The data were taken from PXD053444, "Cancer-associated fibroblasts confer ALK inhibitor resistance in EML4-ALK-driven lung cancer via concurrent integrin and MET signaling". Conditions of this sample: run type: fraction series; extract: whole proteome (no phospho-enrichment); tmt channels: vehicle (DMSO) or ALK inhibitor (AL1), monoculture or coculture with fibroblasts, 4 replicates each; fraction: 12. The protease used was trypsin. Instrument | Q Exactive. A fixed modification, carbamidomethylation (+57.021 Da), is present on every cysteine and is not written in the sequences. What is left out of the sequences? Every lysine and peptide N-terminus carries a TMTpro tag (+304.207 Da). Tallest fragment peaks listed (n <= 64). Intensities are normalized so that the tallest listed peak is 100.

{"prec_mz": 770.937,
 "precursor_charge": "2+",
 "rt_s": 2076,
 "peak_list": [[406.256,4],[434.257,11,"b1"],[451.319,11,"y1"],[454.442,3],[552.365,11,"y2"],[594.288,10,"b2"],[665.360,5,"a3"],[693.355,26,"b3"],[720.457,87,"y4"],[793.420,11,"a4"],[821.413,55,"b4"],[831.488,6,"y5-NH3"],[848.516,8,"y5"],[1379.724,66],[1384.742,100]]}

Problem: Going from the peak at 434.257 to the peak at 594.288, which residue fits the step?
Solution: Spacing 160.031 -> cysteine (C) with carbamidomethylation, residue mass 160.031.

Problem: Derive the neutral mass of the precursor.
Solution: 1539.859 Da. Working: subtract the proton mass 1.00728 from the m/z, then multiply by 2.

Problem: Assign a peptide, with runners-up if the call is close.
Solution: ECVQPATK
Probability: 0.99

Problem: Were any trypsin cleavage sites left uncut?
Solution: Count: 0.

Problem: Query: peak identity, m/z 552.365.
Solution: m/z 552.365 is due to y2, that is, the last 2 residues (TK), charge 1+.

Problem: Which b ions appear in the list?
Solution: b1, b2, b3 and b4.

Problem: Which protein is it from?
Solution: Sarcoplasmic/endoplasmic reticulum calcium ATPase 2 (ATP2A2, P16615), residues 996 to 1003.